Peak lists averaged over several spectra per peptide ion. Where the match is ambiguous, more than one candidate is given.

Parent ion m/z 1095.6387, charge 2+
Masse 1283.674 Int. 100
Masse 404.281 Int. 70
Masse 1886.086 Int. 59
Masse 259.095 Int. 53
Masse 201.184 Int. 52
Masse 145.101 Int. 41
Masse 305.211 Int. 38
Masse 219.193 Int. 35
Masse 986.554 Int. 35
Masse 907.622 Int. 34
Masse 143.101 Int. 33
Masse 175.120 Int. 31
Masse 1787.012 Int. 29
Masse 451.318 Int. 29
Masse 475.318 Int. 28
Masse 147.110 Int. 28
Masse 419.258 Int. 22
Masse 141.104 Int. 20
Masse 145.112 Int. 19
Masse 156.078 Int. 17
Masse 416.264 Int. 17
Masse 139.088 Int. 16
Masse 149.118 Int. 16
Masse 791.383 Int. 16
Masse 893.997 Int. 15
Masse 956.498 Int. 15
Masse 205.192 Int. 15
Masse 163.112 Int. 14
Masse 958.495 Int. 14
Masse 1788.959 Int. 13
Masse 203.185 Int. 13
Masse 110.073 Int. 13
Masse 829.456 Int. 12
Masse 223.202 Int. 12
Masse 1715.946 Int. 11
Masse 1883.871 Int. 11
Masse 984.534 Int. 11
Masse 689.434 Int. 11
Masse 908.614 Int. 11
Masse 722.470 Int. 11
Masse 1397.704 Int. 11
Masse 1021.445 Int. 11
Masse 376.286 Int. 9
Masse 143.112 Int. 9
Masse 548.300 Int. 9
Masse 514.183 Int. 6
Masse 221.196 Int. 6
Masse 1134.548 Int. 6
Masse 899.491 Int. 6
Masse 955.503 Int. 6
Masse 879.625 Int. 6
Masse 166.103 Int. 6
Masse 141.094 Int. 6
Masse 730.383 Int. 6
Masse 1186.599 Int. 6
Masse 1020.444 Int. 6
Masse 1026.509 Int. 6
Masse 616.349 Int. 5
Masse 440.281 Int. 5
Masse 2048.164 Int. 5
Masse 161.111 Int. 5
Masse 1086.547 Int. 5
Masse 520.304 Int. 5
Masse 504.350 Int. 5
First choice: (itraq8)-VAK(itraq8)PVEEVNAEIQR
Certainty: 99%
Formula: C82[13C]14H164N26[15N]2O29
Theoretical neutral mass: 2189.2629 Da
Share of listed intensity explained: 37%
Protein's organism: Escherichia coli
Labelled peaks:
- 175.120: y1 +R
- 416.264: y3 +IQ
- 616.349: y5 +AE
- 730.383: y6 +N
- 829.456: y7 +V
- 958.495: y8 +E
- 1186.599: y10 +VE
- 1283.674: y11 +P
- 1715.946: y12 +K(itraq8)
- 1787.012: y13 +A
- 893.997: y13^2
- 404.281: b1 +(itraq8)-V
- 475.318: b2 +A
- 907.622: b3 +K(itraq8)
- 376.286: a1
- 879.625: a3
- 305.211: cleaved tag
- 908.614: b3 13C

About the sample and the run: The sample under study is from Escherichia coli. Ion dissociation was performed by HCD.